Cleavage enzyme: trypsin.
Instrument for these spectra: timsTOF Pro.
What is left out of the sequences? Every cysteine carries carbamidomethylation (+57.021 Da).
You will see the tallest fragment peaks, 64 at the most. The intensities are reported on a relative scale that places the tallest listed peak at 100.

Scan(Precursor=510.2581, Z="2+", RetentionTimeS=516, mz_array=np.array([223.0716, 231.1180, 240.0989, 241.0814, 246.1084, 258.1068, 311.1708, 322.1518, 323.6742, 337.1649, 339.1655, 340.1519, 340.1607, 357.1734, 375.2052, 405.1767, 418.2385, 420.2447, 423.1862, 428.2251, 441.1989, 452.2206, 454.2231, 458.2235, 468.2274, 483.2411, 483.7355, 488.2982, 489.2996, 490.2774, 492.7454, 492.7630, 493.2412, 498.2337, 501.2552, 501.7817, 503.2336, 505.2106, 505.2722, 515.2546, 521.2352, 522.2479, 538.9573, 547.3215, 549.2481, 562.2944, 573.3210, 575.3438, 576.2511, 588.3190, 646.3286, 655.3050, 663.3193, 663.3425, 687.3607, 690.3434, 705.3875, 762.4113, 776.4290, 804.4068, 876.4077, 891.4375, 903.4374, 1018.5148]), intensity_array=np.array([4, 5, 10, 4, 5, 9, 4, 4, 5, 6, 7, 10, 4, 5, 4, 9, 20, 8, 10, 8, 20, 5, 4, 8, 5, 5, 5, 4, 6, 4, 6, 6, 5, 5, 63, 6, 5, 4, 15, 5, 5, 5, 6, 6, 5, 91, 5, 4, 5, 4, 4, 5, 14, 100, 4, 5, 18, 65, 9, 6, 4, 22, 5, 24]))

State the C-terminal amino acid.
That is arginine (R).

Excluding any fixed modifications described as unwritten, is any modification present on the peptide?
Negative.

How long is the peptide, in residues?
The peptide is 10 residues long.

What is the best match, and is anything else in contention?
QEVTGSATAR
Reliability: high, 99%

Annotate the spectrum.
240.0989,b_2-H2O
241.0814,b_2-NH3
246.1084,int. TGS
258.1068,b_2
339.1655,b_3-H2O
340.1519,b_3-NH3
357.1734,b_3
418.2385,y_4
441.1989,b_4-NH3
458.2235,b_4
501.2552,prec-H2O++
505.2722,y_5
515.2546,b_5
562.2944,y_6
655.3050,b_7-H2O
663.3425,y_7
762.4113,y_8
891.4375,y_9

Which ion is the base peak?
The ion y_7 gives the peak at m/z 663.3425; it corresponds to the last 7 residues (TGSATAR), charge 1+.